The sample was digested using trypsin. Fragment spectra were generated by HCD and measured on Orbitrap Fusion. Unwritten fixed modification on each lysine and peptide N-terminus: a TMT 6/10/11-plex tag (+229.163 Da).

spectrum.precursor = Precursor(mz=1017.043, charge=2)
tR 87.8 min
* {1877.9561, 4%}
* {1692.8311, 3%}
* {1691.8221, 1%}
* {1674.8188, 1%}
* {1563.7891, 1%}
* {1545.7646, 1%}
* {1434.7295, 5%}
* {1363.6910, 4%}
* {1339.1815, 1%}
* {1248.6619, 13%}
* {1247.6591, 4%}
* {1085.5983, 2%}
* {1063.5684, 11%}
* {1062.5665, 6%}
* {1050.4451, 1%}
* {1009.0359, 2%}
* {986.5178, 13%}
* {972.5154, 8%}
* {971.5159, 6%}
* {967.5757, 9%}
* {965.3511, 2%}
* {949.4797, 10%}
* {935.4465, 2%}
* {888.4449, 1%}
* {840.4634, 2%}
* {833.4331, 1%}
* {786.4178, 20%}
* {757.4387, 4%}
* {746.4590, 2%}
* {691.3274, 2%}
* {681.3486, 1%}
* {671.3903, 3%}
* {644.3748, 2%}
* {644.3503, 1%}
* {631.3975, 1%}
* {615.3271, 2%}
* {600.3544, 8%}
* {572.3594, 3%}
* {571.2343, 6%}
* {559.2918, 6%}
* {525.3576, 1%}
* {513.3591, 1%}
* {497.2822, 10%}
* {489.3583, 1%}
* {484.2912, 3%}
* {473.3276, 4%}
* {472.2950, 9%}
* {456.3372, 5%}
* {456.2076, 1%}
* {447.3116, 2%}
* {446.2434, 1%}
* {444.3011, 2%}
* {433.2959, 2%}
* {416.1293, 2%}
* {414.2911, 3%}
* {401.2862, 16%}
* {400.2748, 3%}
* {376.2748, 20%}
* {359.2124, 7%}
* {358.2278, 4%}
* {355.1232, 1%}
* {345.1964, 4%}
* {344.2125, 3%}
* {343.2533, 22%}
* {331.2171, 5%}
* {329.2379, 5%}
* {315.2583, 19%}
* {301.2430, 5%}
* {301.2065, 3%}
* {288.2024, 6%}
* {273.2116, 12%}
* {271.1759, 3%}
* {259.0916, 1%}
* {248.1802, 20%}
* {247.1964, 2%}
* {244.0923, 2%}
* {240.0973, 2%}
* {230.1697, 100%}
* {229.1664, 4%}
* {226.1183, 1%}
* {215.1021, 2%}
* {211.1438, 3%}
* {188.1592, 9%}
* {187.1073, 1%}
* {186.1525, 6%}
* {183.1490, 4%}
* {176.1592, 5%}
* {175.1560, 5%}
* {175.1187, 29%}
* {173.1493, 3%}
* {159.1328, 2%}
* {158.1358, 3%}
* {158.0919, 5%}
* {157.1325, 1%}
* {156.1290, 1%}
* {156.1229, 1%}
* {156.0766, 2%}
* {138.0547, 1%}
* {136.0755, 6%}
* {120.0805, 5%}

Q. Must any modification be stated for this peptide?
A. Nope.

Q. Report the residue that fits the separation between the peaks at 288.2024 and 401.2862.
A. Taking the difference yields 113.0838, in agreement with leucine or isoleucine (L/I), residue mass 113.0841.

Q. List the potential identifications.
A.
#1 IEQADYLPTEQDILR: confident

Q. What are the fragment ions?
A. 136.0755 (immonium Y) | 158.0919 (y1-NH3) | 175.1187 (y1) | 230.1697 (whole tag) | 271.1759 (y2-NH3) | 288.2024 (y2) | 315.2583 (a1) | 343.2533 (b1) | 401.2862 (y3) | 444.3011 (a2) | 456.2076 (int(PTEQ)) | 472.2950 (b2) | 571.2343 (int(PTEQD)) | 572.3594 (a3) | 600.3544 (b3) | 615.3271 (y10-H2O^2+) | 644.3748 (y5) | 671.3903 (b4) | 786.4178 (b5) | 949.4797 (b6) | 971.5159 (y8) | 1062.5665 (b7) | 1247.6591 (y10)